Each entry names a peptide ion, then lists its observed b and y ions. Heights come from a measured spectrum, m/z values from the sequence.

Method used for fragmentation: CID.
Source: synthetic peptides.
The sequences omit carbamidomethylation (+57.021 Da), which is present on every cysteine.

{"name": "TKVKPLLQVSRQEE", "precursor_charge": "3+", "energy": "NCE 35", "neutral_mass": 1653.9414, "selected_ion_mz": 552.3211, "mass_to_charge": [230.1499,277.1030,324.6510,329.2183,374.1852,390.7707,405.1616,438.2145,454.8000,457.3133,504.3342,561.2627,599.8250,625.9008,648.2947,663.8724,667.4501,689.9301,713.4066,747.3632,754.4514,777.4541,780.5342,875.4218,908.5928,1198.6426], "abundance": [8,3,2,4,4,3,3,4,10,3,16,4,12,3,31,10,4,10,100,27,32,3,10,8,4,3], "assignment": ["b2","y2","y5(2+)","b3","y6(2+)","b7(2+)","y3","y7(2+)","b8(2+)","b4","b9(2+)","y4","y10(2+)","b11(2+)","y5","y11(2+)","b6","b12(2+)","y12(2+)","y6","b13(2+)","y13(2+)","b7","y7","b8","y10"]}

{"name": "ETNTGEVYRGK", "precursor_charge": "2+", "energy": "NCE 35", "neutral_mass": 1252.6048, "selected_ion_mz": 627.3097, "mass_to_charge": [360.2354,446.1881,455.2431,503.2096,512.2645,523.2987,554.2569,562.7884,622.3671,751.4097,808.4312,909.4789,1023.5218,1050.4851,1107.5065,1124.5695], "abundance": [20,13,13,13,60,67,20,100,20,27,73,60,13,7,13,7], "assignment": ["y3","b4","y8(2+)","b5","y9(2+)","y4","b10(2+)","y10(2+)","y5","y6","y7","y8","y9","b9","b10","y10"]}

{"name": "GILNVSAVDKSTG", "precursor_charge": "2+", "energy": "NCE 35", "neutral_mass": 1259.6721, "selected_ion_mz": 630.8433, "mass_to_charge": [284.1969,392.2140,398.2398,489.2485,497.3082,499.2875,507.2409,542.8035,545.7906,584.3402,593.3273,602.3326,606.3093,655.3774,677.3464,754.4457,764.3785,863.4469,869.4727,977.4898,997.5677,1084.5997,1090.5739], "abundance": [6,9,6,6,35,9,32,12,29,74,32,6,24,9,24,24,100,15,9,21,21,41,6], "assignment": ["b3","y4","b4","y10(2+)","b5","b10(2+)","y5","b11(2+)","y11(2+)","b6","b12(2+)","y12(2+)","y6","b7","y7","b8","y8","y9","b9","y10","b10","b11","y11"]}

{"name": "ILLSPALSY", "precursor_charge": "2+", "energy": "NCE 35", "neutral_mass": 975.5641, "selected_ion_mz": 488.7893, "mass_to_charge": [182.0812,227.1754,269.1132,340.2595,382.1973,427.2915,453.2344,550.2871,595.3813,637.3192,708.4655,750.4033,795.4974], "abundance": [62,12,75,16,6,47,3,72,12,19,87,9,100], "assignment": ["y1","b2","y2","b3","y3","b4","y4","y5","b6","y6","b7","y7","b8"]}

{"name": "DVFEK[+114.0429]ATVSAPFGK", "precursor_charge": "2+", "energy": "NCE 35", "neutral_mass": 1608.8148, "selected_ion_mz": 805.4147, "mass_to_charge": [351.2027,362.1711,448.2554,491.2137,519.2925,560.3115,606.3246,624.8328,698.3670,703.8512,705.3930,733.3515,747.9012,877.4778,905.4363,1004.5048,1091.5367,1119.6157,1162.5739,1248.6583,1259.6266,1395.7267,1406.6951,1463.7166], "abundance": [6,4,88,7,46,6,100,14,90,6,30,19,6,64,10,38,15,24,37,8,1,3,6,2], "assignment": ["y3","b3","y4","b4","y5","y10(2+)","y6","y11(2+)","y12(2+)","b12(2+)","y7","b5","y13(2+)","y9","b7","b8","b9","y10","b10","y11","b11","y12","b12","b13"]}

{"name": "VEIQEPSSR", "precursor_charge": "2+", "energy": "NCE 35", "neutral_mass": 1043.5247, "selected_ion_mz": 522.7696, "mass_to_charge": [175.1190,223.6215,229.1183,262.1510,288.1428,342.2024,349.1830,352.1721,408.7141,446.2358,470.2609,473.2354,575.2784,599.3035,696.3563,703.3369,783.3883,816.4210,870.4203,945.4636], "abundance": [19,1,74,3,3,26,5,5,100,99,23,50,72,43,3,81,1,88,13,3], "assignment": ["y1","y4(2+)","b2","y2","y5(2+)","b3","y3","y6(2+)","y7(2+)","y4","b4","y8(2+)","y5","b5","b6","y6","b7","y7","b8","y8"]}